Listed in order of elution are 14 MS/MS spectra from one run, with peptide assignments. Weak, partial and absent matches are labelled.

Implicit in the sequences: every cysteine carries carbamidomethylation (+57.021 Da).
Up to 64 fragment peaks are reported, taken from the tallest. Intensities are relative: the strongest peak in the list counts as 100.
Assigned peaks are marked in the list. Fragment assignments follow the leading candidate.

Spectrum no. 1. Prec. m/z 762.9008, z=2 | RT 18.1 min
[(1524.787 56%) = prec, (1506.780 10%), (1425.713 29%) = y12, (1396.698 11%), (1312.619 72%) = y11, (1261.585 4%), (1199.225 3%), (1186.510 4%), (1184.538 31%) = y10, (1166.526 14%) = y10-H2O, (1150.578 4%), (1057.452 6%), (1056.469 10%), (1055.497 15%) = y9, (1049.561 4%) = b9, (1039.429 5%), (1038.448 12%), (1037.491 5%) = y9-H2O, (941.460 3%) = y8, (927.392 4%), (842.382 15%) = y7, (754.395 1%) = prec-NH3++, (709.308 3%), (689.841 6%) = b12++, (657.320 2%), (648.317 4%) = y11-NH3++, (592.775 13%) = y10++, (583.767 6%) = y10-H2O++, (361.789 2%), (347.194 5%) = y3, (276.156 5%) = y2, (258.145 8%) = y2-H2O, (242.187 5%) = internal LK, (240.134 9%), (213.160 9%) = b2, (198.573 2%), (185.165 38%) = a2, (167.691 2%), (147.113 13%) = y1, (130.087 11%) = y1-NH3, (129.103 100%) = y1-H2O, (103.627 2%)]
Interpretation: VLKENVSKEEAEK + a sodium ion in place of a proton (+21.982 Da) (site open)
How sure: 0.90

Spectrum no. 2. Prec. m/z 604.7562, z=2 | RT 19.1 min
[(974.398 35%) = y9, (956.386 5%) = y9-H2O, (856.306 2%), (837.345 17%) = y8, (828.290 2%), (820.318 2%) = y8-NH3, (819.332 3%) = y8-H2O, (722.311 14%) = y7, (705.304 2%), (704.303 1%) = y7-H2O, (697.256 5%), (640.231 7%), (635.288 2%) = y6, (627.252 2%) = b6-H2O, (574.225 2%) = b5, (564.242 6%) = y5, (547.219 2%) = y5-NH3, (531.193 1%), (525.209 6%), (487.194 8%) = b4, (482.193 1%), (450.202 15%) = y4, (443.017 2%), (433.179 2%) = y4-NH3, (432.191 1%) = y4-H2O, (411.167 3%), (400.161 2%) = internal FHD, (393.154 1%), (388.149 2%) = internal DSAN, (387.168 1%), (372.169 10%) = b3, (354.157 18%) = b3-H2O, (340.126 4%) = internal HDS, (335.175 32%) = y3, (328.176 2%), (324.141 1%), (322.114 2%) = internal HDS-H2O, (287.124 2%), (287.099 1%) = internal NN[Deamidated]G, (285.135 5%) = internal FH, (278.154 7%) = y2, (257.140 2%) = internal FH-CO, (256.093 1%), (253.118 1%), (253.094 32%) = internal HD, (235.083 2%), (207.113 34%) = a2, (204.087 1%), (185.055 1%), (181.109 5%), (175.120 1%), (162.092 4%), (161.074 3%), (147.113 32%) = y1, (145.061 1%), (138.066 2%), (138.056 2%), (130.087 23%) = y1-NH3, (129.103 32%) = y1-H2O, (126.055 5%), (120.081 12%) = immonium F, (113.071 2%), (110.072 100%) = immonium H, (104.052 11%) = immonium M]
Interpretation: SFHDSANN[Deamidated]GMK
How sure: 0.99

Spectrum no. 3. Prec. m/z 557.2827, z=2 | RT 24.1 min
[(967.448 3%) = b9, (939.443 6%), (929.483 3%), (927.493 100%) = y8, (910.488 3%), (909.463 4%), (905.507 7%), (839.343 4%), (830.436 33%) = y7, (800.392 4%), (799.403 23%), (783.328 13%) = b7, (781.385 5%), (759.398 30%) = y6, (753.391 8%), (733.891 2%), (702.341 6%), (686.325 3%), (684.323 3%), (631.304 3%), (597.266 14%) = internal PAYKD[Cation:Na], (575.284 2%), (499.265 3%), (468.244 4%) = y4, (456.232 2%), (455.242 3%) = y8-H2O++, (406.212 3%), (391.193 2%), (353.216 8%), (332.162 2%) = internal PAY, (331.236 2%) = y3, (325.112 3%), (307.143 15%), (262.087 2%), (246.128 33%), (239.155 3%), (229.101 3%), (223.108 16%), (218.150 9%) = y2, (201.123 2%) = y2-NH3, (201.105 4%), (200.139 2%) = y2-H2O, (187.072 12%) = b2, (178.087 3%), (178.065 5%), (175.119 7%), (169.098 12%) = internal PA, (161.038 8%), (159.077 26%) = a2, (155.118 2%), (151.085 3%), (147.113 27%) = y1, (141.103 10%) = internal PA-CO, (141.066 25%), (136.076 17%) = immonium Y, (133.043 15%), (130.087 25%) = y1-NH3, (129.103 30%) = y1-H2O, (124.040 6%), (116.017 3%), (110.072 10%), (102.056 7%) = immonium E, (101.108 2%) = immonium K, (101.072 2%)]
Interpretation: GEPAYKDIAK + a sodium ion in place of a proton (+21.982 Da) (site open)
How sure: 0.90

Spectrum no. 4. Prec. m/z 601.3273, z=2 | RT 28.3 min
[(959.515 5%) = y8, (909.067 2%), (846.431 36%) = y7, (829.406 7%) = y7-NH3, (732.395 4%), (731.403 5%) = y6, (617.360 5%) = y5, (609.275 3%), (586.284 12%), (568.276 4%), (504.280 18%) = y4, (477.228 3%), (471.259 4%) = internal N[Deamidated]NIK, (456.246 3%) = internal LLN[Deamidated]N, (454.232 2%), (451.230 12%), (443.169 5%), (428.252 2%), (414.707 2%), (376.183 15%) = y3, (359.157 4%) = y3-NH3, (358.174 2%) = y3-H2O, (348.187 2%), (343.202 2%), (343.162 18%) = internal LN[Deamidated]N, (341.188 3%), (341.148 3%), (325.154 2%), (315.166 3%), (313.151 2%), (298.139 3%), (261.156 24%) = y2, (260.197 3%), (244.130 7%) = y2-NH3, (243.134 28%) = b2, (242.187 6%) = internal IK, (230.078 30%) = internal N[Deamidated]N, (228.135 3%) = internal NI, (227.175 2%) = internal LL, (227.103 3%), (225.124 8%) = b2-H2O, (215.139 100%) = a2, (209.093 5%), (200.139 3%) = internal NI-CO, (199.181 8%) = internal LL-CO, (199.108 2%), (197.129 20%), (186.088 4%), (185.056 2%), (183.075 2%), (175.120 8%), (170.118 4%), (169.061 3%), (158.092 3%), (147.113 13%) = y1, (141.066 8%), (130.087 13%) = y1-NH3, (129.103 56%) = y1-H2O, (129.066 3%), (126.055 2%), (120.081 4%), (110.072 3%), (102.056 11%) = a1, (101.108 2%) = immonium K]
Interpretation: ELLN[Deamidated]NIKDNK
How sure: 0.55
Alternative assignments: ELLNN[Deamidated]IKDNK - 0.40
The fragments leave the site open.

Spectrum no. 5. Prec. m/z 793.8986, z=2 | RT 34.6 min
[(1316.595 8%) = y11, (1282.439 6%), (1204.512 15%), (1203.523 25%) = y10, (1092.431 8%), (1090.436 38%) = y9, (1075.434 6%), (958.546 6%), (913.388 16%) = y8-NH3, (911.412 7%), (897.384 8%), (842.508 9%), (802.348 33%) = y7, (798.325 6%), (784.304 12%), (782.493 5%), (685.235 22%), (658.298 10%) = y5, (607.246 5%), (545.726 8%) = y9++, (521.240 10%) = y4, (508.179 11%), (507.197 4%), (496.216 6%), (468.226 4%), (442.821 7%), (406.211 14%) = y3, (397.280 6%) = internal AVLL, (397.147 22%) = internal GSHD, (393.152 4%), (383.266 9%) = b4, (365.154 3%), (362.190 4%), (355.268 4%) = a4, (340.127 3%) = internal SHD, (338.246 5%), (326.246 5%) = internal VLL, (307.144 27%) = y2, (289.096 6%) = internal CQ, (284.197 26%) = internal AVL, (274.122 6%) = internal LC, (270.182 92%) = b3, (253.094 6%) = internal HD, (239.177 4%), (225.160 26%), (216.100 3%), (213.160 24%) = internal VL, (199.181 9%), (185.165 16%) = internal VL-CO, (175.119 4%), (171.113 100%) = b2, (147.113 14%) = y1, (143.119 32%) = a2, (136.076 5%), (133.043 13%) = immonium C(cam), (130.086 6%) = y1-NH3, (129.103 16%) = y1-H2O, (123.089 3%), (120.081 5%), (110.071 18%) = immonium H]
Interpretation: VAVLLCQGSHDVCK via the M+1 peak
How sure: 0.99

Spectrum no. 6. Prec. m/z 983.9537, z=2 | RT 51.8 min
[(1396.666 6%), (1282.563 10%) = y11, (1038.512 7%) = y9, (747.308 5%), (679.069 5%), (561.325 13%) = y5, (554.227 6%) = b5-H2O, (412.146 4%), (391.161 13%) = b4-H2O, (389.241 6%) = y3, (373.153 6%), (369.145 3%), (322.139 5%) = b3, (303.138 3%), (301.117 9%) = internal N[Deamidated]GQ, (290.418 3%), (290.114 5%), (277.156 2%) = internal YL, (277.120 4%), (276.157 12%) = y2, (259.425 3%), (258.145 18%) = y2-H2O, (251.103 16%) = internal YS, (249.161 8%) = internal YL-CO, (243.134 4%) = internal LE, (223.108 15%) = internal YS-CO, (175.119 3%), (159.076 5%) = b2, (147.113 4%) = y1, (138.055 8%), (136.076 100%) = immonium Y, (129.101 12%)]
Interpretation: TGYSYLEN[Deamidated]GQYETAIEK
How sure: 0.90

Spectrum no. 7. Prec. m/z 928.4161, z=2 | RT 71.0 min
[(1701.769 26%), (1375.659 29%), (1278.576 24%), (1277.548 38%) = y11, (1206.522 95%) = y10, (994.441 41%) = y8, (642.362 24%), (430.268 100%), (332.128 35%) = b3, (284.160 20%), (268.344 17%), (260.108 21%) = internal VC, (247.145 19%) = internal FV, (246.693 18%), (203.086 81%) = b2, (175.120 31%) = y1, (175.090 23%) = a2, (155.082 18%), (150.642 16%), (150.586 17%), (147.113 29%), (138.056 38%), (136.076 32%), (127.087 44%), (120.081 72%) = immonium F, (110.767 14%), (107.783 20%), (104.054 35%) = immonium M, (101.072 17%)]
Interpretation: AMEFVAPDMNDIVCSR via the M+1 peak
How sure: 0.90

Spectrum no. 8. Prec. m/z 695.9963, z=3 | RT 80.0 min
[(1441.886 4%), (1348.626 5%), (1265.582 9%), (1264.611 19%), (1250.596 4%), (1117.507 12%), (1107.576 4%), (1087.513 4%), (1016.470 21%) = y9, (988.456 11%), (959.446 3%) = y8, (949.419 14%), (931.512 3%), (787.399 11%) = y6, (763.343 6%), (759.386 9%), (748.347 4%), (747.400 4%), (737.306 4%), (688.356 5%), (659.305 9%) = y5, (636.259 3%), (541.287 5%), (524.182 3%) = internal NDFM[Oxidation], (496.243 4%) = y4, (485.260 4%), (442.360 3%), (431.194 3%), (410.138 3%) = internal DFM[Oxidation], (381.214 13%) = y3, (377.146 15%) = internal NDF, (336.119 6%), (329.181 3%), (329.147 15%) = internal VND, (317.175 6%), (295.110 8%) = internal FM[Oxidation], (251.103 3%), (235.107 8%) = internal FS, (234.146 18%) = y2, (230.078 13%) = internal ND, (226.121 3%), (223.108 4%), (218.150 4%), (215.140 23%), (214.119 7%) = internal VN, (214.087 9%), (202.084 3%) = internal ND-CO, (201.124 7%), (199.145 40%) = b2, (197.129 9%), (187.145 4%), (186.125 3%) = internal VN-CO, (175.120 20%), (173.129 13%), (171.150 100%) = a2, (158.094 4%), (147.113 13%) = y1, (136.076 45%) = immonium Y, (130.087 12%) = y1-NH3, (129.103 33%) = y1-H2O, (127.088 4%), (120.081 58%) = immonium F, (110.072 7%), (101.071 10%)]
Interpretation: VVVNDFM[Oxidation]FTGGDKYDFSK via the M+1 peak
How sure: 0.99

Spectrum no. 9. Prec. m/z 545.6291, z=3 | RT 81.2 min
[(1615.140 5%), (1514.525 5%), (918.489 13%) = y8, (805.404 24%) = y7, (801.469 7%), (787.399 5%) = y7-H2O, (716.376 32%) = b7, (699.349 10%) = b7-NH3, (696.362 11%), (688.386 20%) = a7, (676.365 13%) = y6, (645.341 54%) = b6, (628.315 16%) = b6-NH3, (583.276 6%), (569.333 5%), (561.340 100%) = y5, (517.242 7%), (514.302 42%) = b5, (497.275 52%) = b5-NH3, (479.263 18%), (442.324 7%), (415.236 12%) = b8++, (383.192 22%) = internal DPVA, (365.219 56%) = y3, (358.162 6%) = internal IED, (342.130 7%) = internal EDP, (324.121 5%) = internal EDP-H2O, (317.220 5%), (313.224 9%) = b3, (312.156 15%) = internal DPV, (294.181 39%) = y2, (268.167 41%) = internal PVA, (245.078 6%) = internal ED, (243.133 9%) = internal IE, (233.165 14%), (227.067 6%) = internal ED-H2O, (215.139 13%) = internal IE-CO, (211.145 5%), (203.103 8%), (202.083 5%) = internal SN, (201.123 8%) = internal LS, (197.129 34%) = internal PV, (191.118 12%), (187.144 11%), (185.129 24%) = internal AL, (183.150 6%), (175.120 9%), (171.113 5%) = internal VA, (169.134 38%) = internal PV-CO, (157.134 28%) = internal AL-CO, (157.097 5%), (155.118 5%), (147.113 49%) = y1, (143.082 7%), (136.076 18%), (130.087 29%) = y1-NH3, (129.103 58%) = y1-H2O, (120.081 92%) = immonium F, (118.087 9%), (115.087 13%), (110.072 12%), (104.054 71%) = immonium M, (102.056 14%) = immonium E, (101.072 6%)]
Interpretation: KALSNMAIEDPVAFK via the M+1 peak
How sure: 0.99

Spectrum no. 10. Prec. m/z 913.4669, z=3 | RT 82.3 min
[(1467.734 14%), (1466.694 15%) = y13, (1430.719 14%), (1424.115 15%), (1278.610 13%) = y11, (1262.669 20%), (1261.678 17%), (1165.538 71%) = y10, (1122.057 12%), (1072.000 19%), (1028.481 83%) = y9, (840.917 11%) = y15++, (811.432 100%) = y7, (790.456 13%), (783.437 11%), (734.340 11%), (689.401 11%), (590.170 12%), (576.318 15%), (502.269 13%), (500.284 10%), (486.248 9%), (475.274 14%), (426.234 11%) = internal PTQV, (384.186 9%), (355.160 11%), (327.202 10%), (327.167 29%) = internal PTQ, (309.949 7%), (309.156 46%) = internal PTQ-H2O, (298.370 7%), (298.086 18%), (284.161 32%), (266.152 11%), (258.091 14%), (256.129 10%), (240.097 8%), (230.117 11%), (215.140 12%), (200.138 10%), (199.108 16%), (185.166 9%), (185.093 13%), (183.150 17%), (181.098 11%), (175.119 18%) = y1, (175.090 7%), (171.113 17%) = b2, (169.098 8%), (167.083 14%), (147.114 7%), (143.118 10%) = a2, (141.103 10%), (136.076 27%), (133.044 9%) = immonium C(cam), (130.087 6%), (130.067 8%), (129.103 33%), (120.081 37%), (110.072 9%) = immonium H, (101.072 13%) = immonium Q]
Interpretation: GLPTQVCTSITLSTLHGCPPAEIER via the M+1 peak
How sure: 0.90

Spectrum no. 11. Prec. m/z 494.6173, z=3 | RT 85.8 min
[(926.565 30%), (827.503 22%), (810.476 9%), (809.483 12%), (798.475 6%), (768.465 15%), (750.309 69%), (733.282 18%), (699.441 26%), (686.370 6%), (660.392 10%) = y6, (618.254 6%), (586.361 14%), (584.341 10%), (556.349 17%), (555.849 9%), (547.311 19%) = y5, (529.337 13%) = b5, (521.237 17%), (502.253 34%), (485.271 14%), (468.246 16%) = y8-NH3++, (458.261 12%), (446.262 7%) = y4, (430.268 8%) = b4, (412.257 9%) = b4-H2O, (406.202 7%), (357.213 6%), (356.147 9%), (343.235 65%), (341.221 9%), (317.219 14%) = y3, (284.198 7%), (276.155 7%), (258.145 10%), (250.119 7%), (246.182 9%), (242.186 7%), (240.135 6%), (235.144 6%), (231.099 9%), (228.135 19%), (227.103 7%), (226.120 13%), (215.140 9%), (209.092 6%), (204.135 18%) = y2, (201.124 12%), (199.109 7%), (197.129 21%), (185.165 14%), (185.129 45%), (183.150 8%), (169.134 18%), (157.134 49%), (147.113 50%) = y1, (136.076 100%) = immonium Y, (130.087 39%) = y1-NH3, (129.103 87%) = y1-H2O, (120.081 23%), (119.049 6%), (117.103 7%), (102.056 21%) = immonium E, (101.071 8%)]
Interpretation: KTTVVYELTELGK via the M+1 peak
How sure: 0.99

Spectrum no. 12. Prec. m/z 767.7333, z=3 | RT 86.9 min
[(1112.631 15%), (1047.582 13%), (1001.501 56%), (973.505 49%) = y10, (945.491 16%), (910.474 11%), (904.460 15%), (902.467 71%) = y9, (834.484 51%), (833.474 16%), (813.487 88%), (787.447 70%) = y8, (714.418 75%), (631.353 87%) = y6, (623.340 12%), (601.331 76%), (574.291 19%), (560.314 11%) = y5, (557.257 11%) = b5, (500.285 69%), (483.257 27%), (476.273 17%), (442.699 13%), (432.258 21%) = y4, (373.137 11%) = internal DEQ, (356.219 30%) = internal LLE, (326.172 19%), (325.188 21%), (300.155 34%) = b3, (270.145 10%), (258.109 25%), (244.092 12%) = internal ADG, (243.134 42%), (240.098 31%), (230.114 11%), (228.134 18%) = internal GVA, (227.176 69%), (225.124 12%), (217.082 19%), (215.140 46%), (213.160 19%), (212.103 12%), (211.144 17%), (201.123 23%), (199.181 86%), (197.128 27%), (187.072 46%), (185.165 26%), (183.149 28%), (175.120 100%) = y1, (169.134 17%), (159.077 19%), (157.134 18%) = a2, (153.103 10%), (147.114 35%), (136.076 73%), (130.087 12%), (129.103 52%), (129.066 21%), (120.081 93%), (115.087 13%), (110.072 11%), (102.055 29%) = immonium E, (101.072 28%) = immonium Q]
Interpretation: IADEQISSLLEQADGVAQASVR via the M+1 peak
How sure: 0.90

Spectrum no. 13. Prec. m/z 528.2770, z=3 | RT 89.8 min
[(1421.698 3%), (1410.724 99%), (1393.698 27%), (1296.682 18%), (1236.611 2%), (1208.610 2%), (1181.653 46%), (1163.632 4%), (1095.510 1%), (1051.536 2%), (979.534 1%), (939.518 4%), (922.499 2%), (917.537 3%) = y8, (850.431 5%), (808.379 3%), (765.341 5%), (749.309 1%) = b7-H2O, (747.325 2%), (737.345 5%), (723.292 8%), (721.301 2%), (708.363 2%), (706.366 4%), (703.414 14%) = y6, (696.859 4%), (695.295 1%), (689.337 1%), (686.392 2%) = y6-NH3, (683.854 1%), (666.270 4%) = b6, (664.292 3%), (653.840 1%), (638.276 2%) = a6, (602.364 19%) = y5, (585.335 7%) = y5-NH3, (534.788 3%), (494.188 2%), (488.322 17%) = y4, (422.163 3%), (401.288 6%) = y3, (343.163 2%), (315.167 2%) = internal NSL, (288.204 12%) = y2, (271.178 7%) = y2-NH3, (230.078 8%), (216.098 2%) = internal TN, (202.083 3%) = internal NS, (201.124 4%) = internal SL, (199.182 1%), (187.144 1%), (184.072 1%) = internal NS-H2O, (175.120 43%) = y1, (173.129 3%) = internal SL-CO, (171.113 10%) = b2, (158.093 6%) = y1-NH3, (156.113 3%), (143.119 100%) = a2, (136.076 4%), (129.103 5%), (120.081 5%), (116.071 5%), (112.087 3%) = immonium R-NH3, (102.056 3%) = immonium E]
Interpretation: GINDLETLTNSLLR with an aluminium ion in place of three protons (+23.958 Da) (unlocalised)
How sure: 0.90

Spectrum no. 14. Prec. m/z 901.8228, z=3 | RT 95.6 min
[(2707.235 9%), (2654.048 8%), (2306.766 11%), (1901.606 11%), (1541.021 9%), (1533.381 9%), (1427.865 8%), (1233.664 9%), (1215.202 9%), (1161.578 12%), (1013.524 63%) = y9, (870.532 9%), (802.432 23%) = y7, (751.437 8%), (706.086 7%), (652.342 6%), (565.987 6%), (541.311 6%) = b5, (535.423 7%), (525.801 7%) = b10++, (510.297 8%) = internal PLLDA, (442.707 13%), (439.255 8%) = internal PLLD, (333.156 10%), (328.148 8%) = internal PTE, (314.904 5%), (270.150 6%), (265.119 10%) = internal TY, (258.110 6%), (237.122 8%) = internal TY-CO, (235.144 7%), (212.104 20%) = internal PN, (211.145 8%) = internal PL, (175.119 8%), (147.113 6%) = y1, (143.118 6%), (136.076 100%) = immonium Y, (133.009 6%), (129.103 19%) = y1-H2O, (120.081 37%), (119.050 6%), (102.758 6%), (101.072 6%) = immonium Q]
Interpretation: NKGIQPLLDAVTYYLPNPTEITNK via the M+1 peak
How sure: 0.90

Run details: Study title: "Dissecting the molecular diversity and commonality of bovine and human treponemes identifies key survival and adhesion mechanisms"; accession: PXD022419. Conditions of this sample: organism: Treponema sp. T19; material: cell pellet. Peptides were produced with trypsin as the protease. Source instrument: Q Exactive.